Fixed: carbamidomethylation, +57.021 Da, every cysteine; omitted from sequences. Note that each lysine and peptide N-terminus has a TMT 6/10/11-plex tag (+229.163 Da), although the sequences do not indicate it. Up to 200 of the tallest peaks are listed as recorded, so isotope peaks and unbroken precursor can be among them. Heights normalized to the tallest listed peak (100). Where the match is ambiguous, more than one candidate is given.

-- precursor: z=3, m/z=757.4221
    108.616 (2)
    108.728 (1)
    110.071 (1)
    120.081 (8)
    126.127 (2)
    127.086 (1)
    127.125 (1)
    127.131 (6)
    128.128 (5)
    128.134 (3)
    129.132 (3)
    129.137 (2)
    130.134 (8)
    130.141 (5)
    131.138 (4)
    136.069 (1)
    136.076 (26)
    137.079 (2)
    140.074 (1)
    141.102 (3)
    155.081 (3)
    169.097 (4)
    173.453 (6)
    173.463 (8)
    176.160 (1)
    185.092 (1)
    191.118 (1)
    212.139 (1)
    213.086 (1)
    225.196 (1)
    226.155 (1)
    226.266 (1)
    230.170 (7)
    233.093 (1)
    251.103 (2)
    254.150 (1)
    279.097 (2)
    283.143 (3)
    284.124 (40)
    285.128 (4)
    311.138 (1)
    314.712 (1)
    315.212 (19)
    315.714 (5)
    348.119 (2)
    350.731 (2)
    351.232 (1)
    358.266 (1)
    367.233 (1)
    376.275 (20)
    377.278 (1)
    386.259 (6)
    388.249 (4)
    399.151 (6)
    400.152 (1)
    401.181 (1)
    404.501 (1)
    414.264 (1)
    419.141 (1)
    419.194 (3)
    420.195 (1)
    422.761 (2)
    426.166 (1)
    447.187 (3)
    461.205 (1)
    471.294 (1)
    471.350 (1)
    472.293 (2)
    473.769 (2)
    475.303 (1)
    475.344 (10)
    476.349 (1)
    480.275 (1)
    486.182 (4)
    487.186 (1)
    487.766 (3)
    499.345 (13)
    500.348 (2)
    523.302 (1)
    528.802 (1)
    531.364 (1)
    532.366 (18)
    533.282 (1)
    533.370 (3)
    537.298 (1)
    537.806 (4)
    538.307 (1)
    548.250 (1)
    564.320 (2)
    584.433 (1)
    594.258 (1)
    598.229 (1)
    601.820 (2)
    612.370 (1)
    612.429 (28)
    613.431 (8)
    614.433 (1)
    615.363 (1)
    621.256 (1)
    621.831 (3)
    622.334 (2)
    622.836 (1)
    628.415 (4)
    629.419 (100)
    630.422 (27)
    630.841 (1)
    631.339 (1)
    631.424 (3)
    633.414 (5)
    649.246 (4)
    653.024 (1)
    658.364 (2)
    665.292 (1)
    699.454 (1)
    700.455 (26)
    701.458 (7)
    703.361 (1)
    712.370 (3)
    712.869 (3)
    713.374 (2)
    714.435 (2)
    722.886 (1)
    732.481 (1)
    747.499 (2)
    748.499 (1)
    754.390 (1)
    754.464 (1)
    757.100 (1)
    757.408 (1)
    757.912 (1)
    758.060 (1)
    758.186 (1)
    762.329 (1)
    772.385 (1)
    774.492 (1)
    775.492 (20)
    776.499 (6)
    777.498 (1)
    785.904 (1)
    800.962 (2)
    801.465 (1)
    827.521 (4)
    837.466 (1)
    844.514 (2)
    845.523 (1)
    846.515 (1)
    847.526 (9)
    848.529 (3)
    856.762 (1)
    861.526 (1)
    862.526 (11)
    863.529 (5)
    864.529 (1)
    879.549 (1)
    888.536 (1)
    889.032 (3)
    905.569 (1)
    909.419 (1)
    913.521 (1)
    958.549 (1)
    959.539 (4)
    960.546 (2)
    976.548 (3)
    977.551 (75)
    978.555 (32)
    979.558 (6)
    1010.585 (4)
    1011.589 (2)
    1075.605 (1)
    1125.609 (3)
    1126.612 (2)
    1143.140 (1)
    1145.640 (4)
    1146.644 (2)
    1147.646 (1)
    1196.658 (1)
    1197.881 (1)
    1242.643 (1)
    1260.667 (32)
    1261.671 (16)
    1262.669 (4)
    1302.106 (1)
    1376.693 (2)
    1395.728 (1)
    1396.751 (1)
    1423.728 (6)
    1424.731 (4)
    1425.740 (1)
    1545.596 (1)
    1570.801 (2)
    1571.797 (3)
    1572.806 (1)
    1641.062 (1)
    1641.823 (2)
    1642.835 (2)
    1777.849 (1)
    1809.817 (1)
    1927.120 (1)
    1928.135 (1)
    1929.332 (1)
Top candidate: GVILYSDPADYFAPGVK (confidence 99%)
Modifications: only the fixed ones
Chemical formula: C102[13C]8H166N20[15N]2O29
Precursor error: +2.0 ppm
Explained intensity: 82%
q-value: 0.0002
Protein match: Glutamate carboxypeptidase 2 (FOLH1, Q04609)
Residues: 224-240
Species: Homo sapiens
Measured neutral mass: 2269.244 Da
Fragment assignments: imm(F) (120.08), reporter ion (126.13), int. PG-CO (127.09), reporter ion (127.13), reporter ion (127.13), reporter ion (128.13), reporter ion (128.13), reporter ion (129.13), reporter ion (129.14), reporter ion (130.13), reporter ion (130.14), reporter ion (131.14), imm(Y) (136.08), imm(Y) M+1 (137.08), int. PA-CO (141.10), int. PG (155.08), int. PA (169.10), int. DP-CO (185.09), int. DP (213.09), cleaved tag (230.17), int. YS-H2O (233.09), int. YS (251.10), int. PGV (254.15), int. DY (279.10), int. YF-CO (283.14), int. DPA (284.12), int. DPA M+1 (285.13), int. YF (311.14), y4++ (315.21), y4++ M+1 (315.71), y5++ (350.73), y5++ M+1 (351.23), a2 (358.27), y1 (376.28), y1 M+1 (377.28), b2 (386.26), int. DPAD (399.15), int. DPAD M+1 (400.15), int. DYF (426.17), int. PADY (447.19), a3 (471.35), y2 (475.34), y2 M+1 (476.35), b3 (499.35), b3 M+1 (500.35), y3 (532.37), y3 M+1 (533.37), a4 (584.43), int. PADYF (594.26), b4 (612.43), b4 M+1 (613.43), b4 M+2 (614.43), y4 (629.42), y4 M+1 (630.42), y4 M+2 (631.42), int. PADYFA (665.29), y5 (700.46), y5 M+1 (701.46), a5 (747.50), a5 M+1 (748.50), b5 (775.49), b5 M+1 (776.50), b5 M+2 (777.50), b6-H2O (844.51), b6-H2O M+1 (845.52), y6 (847.53), y6 M+1 (848.53), b6 (862.53), b6 M+1 (863.53), b6 M+2 (864.53), b7-H2O (959.54), b7-H2O M+1 (960.55), b7 (977.55), b7 M+1 (978.56), b7 M+2 (979.56), y7 (1010.59), y7 M+1 (1011.59), y8 (1125.61), y8 M+1 (1126.61), b9 (1145.64), b9 M+1 (1146.64), b9 M+2 (1147.65), y9 (1196.66), b10 (1260.67), b10 M+1 (1261.67), b10 M+2 (1262.67), a11 (1395.73), b11 (1423.73), b11 M+1 (1424.73), b11 M+2 (1425.74), b12 (1570.80), b12 M+1 (1571.80), b12 M+2 (1572.81), b13 (1641.82), b13 M+1 (1642.84)

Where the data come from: Organism: Homo sapiens. Experimental condition: material: sperm from semen; clinical group: normal. Cleaved with trypsin. Mass spectrometer Orbitrap Fusion, fragmentation HCD.